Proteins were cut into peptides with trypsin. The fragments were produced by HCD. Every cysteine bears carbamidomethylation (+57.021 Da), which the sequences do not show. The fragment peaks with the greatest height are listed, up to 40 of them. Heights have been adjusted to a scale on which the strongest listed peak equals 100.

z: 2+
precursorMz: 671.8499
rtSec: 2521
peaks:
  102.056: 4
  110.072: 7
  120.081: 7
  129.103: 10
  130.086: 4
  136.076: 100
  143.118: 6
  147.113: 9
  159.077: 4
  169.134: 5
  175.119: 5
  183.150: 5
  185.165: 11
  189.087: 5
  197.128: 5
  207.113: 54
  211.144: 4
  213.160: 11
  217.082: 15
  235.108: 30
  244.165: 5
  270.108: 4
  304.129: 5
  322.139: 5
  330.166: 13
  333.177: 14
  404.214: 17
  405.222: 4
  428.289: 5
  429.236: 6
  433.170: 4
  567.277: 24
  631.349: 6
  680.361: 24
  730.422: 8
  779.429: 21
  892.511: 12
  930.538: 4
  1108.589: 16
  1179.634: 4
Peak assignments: E immonium at 102.056; y1-18 at 129.103; y1-17 at 130.086; Y immonium at 136.076; y1 at 147.113; internal-AS at 159.077; internal-LV-28 at 185.165; internal-SE-28 at 189.087; a2 at 207.113; internal-LV at 213.160; internal-SE at 217.082; b2 at 235.108; b3-18 at 304.129; b3 at 322.139; internal-SEL at 330.166; y3 at 333.177; y4 at 404.214; internal-SELV at 429.236; b4-18 at 433.170; y5 at 567.277; y6 at 680.361; y7 at 779.429; y8 at 892.511; y10 at 1108.589; y11 at 1179.634
Proposed peptide: YASELVIYAGEK
Estimated confidence: very high, 99%
Lower-ranked matches: none found
Mods: none; Molecular formula: C62H95N13O20; Monoisotopic mass: 1341.6816 Da; Error: +2.7 ppm; Share of listed intensity explained: 84%; Bond coverage: 10 of 11; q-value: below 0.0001; Residues the ladder does not order: G10-E11